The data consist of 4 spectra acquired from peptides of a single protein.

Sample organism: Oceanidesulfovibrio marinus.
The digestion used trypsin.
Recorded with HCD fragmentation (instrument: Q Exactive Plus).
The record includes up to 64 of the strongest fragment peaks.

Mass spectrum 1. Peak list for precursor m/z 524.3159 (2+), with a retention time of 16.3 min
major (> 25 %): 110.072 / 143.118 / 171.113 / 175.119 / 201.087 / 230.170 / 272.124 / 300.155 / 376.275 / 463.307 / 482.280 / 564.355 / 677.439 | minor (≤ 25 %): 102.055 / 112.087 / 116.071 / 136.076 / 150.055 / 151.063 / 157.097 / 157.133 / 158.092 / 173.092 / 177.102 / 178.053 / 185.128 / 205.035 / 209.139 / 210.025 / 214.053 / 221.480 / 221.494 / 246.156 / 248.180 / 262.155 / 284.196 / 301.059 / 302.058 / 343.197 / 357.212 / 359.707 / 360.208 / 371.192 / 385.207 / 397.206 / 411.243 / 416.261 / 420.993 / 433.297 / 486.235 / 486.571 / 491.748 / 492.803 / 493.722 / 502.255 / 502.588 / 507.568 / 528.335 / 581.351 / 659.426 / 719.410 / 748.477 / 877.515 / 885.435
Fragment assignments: 102.055 imm. E | 143.118 a2+ | 157.133 AL-CO internal | 171.113 b2+ | 173.092 AE-CO internal | 185.128 AL internal | 201.087 AE internal | 230.170 tag ion | 272.124 AEA internal | 300.155 b3+ | 343.197 a4+ | 371.192 b4+ | 376.275 y1+ | 385.207 AEAL internal | 463.307 y2+ | 564.355 y3+ | 659.426 y4-H2O+ | 677.439 y4+ | 748.477 y5+ | 877.515 y6+
Proposed peptide: VAEALTSK(tmt) 99%

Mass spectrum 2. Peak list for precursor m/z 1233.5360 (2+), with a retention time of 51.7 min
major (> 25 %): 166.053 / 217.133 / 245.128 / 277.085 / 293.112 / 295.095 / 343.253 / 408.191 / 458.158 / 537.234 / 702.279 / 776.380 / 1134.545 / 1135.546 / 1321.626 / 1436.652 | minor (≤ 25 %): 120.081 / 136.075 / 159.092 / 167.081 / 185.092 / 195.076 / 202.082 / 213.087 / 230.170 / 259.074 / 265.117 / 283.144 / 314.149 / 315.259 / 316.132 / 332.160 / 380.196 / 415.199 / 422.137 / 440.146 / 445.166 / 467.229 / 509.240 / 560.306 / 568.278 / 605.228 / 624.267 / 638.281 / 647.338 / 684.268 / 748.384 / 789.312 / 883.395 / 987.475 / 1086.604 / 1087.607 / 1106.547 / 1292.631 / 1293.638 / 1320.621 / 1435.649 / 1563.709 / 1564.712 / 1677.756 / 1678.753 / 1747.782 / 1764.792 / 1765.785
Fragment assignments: 120.081 imm. F | 136.075 imm. Y | 159.092 imm. W | 166.053 y1+ | 167.081 SP-H2O internal | 185.092 SP internal | 202.082 NS internal | 217.133 PF-CO internal | 230.170 tag ion | 245.128 PF internal | 265.117 YE-CO internal | 277.085 y2-H2O+ | 293.112 YE internal | 295.095 y2+ | 314.149 SPF-H2O internal | 315.259 a1+ | 332.160 SPF internal | 343.253 b1+ | 408.191 PFY internal | 440.146 y3-H2O+ | 445.166 DQNS internal | 458.158 y3+ | 537.234 PFYE internal | 560.306 b3+ | 605.228 y4+ | 638.281 y5-CH4SO+ | 647.338 b4+ | 684.268 y5-H2O+ | 702.279 y5+ | 748.384 a5+ | 776.380 b5+ | 789.312 y6+ | 987.475 b7+ | 1106.547 a8+ | 1134.545 b8+ | 1135.546 b8+ isotope | 1292.631 a9+ | 1293.638 a9+ isotope | 1320.621 b9+ | 1435.649 b10+ | 1436.652 b10+ isotope | 1563.709 b11+ | 1677.756 b12+ | 1678.753 b12+ isotope | 1764.792 b13+
Proposed peptide: (tmt)-IGC(cam)SEPNFWDQNSPFYEM(ox) 99%

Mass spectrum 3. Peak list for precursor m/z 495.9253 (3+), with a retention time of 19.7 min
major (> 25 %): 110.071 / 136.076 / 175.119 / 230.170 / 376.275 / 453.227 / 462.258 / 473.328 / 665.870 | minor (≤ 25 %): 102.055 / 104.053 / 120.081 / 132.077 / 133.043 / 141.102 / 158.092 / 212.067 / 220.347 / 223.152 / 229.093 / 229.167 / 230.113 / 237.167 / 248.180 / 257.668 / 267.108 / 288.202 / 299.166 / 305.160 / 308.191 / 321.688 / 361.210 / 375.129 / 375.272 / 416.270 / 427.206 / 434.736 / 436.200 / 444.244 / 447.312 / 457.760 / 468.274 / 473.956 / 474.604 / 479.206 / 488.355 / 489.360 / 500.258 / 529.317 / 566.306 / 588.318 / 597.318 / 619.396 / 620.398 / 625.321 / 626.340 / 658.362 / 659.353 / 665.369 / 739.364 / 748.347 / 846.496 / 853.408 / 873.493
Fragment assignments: 104.053 imm. M | 133.043 imm. C(cam) | 136.076 imm. Y | 230.170 tag ion | 237.167 y2++ | 361.210 b1+ | 376.275 y1+ | 444.244 b2-H2O+ | 462.258 b2+ | 473.328 y2+ | 625.321 b3+ | 739.364 b4+ | 853.408 b5+
Proposed peptide: (tmt)-MTYNNC(cam)PK(tmt) 99%

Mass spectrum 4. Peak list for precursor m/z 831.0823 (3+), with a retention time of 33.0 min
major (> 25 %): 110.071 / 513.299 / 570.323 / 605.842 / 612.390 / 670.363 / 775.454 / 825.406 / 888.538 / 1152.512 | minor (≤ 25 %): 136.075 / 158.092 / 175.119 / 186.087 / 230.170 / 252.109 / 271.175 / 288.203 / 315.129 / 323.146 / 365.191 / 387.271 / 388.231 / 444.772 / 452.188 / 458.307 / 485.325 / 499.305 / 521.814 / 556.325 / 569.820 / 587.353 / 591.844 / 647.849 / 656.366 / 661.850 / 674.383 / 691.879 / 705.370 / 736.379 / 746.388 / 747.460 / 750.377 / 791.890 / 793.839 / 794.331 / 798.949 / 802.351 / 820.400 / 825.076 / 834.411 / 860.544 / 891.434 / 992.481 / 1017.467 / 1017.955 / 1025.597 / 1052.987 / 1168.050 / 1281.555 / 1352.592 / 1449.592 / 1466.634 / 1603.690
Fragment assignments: 110.071 imm. H | 136.075 imm. Y | 158.092 y1-NH3+ | 175.119 y1+ | 186.087 NA internal | 230.170 tag ion | 252.109 HN internal | 271.175 y2-NH3+ | 288.203 y2+ | 315.129 NAE internal | 323.146 HNA internal | 365.191 LHN internal | 387.271 y3+ | 452.188 HNAE internal | 458.307 y4+ | 485.325 a3+ | 513.299 b7++ | 570.323 b8++ | 587.353 y5+ | 605.842 b9++ | 612.390 b4+ | 656.366 y6-H2O+ | 661.850 b10-NH3++ | 670.363 b10++ | 674.383 y6+ | 747.460 a5+ | 750.377 b11++ | 775.454 b5+ | 791.890 b12-H2O++ | 793.839 y14-NH3++ | 802.351 y14++ | 820.400 b13-H2O++ | 825.076 precursor-H2O+++ | 825.406 precursor-NH3+++ | 834.411 y7+ | 860.544 a6+ | 888.538 b6+ | 891.434 y8+ | 992.481 y9+ | 1017.467 b16++ | 1025.597 b7+ | 1052.987 b17++ | 1152.512 y10+ | 1281.555 y11+ | 1352.592 y12+ | 1466.634 y13+ | 1603.690 y14+
Proposed peptide: (tmt)-PSVVYLHNAEC(cam)TGC(cam)SEAVLR 99%

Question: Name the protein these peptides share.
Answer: cytochrome-c3 hydrogenase (DQK91_07030, A0A6P1ZIM3).

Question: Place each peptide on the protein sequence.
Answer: VAEALTSK (47-54), PSVVYLHNAECTGCSEAVLR (57-76), MTYNNCPK (273-280), IGCSEPNFWDQNSPFYEM (297-314).

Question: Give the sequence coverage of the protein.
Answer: 17%, that is 54 of 314 residues.